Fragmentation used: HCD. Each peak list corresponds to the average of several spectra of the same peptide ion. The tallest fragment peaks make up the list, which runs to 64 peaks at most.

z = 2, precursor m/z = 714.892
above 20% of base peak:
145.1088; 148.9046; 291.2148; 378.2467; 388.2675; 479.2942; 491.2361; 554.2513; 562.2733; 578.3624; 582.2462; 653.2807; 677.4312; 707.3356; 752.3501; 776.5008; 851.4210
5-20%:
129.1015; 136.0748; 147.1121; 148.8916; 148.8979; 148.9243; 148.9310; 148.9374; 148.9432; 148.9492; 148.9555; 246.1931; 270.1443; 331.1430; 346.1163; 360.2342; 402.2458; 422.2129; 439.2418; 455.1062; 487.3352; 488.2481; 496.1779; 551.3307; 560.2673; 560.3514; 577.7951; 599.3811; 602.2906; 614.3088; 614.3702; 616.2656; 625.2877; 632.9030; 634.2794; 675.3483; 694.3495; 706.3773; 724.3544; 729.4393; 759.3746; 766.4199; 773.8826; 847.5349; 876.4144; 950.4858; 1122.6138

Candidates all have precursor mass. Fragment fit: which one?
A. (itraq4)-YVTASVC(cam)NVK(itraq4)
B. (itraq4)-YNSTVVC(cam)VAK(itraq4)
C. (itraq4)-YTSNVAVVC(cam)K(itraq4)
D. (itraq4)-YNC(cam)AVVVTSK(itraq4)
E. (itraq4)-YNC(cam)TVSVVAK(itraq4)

Choice D ((itraq4)-YNC(cam)AVVVTSK(itraq4)). Matched b and y fragment ions: 1 for A, 2 for B, 1 for C, 13 for D and 4 for E.

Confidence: 0.99
Fragment assignments:
136.07	imm(Y)
145.11	whole tag
291.21	y(1)
331.14	internal C(cam)AV
346.12	internal NC(cam)A
360.23	y(2)-H2O
378.25	y(2)
422.21	b(2)
479.29	y(3)
554.25	a(3)
560.35	y(4)-H2O
578.36	y(4)
582.25	b(3)
625.29	a(4)
653.28	b(4)
677.43	y(5)
706.38	p-NH3 2+
724.35	a(5)
752.35	b(5)
776.50	y(6)
847.53	y(7)
851.42	b(6)
950.49	b(7)